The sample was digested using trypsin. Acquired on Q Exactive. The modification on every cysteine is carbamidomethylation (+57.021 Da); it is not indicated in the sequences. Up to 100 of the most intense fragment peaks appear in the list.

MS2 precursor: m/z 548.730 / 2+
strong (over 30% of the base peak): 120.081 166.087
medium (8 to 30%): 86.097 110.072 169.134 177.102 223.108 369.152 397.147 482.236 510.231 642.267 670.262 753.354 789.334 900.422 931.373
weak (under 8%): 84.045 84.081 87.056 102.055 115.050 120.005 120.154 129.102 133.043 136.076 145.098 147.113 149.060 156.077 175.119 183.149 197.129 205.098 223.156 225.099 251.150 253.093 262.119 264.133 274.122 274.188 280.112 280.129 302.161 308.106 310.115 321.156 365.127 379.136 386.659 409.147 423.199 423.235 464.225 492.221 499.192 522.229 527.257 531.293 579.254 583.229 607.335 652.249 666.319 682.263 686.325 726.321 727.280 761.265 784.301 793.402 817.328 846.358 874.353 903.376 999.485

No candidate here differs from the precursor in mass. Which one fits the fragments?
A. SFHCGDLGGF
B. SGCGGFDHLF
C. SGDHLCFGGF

Best fit: C

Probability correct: 99%
Peak annotations: Imm-L/I 86.097 | internal GG-CO 87.056 | Imm-H 110.072 | internal GG 115.050 | Imm-F 120.081 | Imm-C(cam) 133.043 | y_1 166.087 | y_2-H2O 205.098 | y_2 223.108 | internal HL-CO 223.156 | internal DH-CO 225.099 | internal HL 251.150 | internal DH 253.093 | y_3-H2O 262.119 | internal LC 274.122 | internal CF-CO 280.112 | y_3 280.129 | internal CF 308.106 | internal GDH 310.115 | internal CFG 365.127 | a_4 369.152 | b_4-H2O 379.136 | b_4 397.147 | internal GDHL 423.199 | a_5 482.236 | b_5-H2O 492.221 | b_5 510.231 | a_6 642.267 | b_6-H2O 652.249 | b_6 670.262 | a_7 789.334 | b_7 817.328 | a_8 846.358 | b_8 874.353 | a_9 903.376 | b_9 931.373